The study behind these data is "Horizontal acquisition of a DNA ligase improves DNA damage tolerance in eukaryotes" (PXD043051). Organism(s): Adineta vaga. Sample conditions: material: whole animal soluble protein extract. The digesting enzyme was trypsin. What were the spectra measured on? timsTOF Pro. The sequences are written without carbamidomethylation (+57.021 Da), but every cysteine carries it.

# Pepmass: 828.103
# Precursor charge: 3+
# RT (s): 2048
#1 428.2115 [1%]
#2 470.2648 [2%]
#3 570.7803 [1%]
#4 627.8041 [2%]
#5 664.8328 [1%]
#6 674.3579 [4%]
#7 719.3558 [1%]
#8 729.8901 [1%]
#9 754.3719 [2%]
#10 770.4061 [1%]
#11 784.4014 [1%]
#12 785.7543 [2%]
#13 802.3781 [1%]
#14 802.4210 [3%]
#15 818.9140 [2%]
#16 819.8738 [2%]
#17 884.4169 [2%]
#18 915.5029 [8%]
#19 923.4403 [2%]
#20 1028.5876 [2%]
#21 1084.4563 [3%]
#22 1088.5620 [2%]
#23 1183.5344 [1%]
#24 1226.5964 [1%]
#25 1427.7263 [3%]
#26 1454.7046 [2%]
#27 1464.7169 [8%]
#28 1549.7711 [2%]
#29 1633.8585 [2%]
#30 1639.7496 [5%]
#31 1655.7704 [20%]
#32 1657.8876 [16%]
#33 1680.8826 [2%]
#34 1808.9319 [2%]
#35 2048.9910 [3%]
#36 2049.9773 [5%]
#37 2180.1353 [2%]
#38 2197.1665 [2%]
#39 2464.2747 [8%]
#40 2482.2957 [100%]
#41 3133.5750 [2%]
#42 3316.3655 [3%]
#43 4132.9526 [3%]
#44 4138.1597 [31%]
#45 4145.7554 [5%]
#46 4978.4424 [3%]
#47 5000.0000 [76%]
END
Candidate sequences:
  ERPELEEEKNSLIIQGAENKR, probability 0.90
PTMs: none
Formula: C104H176N32O38
Calculated mass: 2481.2823 Da
Matched intensity: 40%
Bond coverage: 8 of 20
Fragment annotation:
b9^2+	570.7803
b10^2+	627.8041
y6	674.3579
b12-NH3^2+	719.3558
b6	754.3719
b13^2+	784.4014
y7	802.4210
y8	915.5029
y9	1028.5876
b12	1454.7046
b13-H2O	1549.7711
b14	1680.8826
b15	1808.9319
b18-NH3	2048.9910
b18-NH3 isotope	2049.9773
y19-NH3	2180.1353
y19	2197.1665
p	2482.2957